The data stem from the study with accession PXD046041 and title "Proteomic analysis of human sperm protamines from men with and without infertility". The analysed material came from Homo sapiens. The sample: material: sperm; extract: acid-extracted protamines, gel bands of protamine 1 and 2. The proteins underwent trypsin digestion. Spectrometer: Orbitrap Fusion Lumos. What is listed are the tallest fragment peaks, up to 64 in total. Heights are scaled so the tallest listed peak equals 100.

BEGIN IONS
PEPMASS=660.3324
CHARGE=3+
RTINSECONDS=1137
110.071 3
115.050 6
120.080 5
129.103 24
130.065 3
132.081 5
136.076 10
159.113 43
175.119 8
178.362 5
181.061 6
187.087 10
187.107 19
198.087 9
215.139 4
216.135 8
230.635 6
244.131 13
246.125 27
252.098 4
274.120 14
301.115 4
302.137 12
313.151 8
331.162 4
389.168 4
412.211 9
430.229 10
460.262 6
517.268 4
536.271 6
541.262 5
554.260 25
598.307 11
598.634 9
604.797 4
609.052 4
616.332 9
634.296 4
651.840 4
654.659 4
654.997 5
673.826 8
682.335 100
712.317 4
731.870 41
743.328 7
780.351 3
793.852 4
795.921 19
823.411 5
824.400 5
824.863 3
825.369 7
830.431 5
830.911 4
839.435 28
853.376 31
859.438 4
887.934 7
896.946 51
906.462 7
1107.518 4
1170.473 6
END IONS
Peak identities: y1 175.119, y3 460.262, y3++ 230.635, y6 823.411, y6++ 412.211, y11++ 682.335, y12++ 731.870, y13++ 795.921, y14++ 839.435, y15++ 896.946, b2 187.107, b3 302.137, b4 389.168, b5 517.268, b6 616.332, y11-NH3++ 673.826, y14-H2O++ 830.431, y14-NH3++ 830.911, y15-H2O++ 887.934, a2 159.113, precursor-NH3+++ 654.659, int. SK 216.135, int. DSK-H2O 313.151, int. DSK 331.162, int. VDSK 430.229, int. PSLQD 541.262, imm F 120.080, precursor-NH3+++ isotope 654.997
Best candidate: SVDSKVPSLQDTFDRER - confident
Modified residues: none
Calculated mass: 1977.9756 Da
Explained intensity: 59%
Source protein: Mitochondria-eating protein (SPATA18, Q8TC71)
Measured neutral mass: 1977.975 Da
Residues whose order the peaks leave open: S1-V2, P7-D11, T12-D14, R15-E16